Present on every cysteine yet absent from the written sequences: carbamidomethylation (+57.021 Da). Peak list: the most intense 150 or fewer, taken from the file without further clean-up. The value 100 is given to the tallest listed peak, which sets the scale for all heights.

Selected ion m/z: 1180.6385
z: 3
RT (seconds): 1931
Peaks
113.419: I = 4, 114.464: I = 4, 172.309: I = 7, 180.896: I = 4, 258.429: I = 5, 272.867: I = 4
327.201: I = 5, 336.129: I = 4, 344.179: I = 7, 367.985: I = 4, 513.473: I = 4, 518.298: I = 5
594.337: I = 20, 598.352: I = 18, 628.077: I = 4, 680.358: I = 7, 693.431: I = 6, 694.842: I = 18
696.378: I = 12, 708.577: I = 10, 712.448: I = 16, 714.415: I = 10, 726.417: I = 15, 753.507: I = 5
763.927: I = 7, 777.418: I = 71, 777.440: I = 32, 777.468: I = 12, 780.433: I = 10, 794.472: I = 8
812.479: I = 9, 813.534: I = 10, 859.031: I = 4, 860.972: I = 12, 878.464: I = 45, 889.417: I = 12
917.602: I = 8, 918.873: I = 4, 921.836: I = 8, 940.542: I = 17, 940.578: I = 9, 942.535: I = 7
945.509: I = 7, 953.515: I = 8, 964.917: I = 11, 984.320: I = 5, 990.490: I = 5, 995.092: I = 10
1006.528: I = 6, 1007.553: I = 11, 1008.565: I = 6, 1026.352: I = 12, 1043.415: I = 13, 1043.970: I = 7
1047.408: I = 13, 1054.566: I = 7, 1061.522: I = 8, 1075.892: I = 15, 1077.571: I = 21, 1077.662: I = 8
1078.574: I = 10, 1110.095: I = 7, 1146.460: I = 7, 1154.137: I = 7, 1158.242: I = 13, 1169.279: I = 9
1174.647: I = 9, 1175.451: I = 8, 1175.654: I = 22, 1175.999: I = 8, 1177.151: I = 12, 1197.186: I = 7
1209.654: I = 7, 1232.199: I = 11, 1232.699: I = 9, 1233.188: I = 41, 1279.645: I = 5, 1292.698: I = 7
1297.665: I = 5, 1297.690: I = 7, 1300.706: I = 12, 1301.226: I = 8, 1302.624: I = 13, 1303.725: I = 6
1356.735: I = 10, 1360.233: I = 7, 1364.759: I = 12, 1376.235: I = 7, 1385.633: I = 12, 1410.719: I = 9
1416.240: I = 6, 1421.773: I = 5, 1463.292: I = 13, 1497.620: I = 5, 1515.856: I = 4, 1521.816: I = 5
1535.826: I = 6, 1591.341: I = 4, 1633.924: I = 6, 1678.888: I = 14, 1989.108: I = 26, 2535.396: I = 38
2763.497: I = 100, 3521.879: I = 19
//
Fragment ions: b28 at 2763.497, y7 at 777.418, y8 at 878.464, b21-H2O at 1989.108, y10 at 1077.571, b7 at 598.352, b10 at 940.542, y28-NH3²⁺ at 1463.292, y25²⁺ at 1300.706, y19-H2O²⁺ at 1007.553, y10 isotope at 1078.574, b9 at 812.479, prec-H2O³⁺ at 1174.647, b9-H2O at 794.472, internal TEL at 344.179, y6 at 680.358, b8-H2O at 693.431, y9 at 1006.528, y12 at 1303.725, b15 at 1421.773
Candidate: VGAAVTVLTQPAIEASQAISVTELLAQTPSVTFAR (good)
Modified residues: none; Bonds covered: 10 of 34; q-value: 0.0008; Species: Caulobacter vibrioides; Measured neutral mass: 3538.894 Da; Order taken from the database: V1-V7, L8-T9, P11-A15, S16-E23, S30-R35

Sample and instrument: The biological material was derived from Caulobacter vibrioides. Sample conditions: material: whole cells (total protein fraction). Enzymatic digestion was performed using trypsin. Source instrument: timsTOF Pro.